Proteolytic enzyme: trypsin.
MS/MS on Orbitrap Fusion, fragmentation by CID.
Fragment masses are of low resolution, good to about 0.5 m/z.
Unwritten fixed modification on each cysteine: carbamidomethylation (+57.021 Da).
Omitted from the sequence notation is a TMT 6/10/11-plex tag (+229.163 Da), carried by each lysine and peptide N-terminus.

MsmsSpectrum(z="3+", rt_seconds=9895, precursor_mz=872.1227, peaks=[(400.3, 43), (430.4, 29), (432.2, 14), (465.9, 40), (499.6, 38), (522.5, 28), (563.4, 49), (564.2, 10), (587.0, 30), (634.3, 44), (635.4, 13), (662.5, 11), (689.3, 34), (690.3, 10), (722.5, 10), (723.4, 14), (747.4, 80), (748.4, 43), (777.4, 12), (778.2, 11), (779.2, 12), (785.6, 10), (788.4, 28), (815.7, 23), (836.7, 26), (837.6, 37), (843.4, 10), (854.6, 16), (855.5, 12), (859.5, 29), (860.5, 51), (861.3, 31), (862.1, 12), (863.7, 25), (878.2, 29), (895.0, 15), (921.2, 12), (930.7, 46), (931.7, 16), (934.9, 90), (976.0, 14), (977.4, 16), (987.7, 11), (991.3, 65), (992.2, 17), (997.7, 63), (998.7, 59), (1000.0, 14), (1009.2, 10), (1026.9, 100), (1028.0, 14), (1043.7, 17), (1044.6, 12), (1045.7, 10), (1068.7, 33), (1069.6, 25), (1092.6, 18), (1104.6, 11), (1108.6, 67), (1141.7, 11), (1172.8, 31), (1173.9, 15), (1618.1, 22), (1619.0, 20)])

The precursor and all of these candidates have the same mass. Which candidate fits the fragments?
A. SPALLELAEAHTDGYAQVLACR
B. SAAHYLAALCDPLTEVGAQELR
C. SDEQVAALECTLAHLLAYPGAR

Select C (SDEQVAALECTLAHLLAYPGAR). Matching b and y ions: 4 for A, 3 for B and 23 for C.

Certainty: 99%
Fragment matches: 400.3 y4 | 432.2 b2 | 499.6 y9 2+ | 522.5 b8 2+ | 563.4 y5 | 564.2 y5 isotope | 634.3 y6 | 635.4 y6 isotope | 689.3 b4 | 690.3 b4 isotope | 747.4 y7 | 748.4 y7 isotope | 788.4 b5 | 859.5 b6 | 860.5 y8 | 878.2 b14 2+ | 930.7 b7 | 931.7 b7 isotope | 934.9 b15 2+ | 991.3 b16 2+ | 997.7 y9 | 1026.9 b17 2+ | 1043.7 b8 | 1044.6 b8 isotope | 1068.7 y10 | 1069.6 y10 isotope | 1172.8 b9 | 1173.9 b9 isotope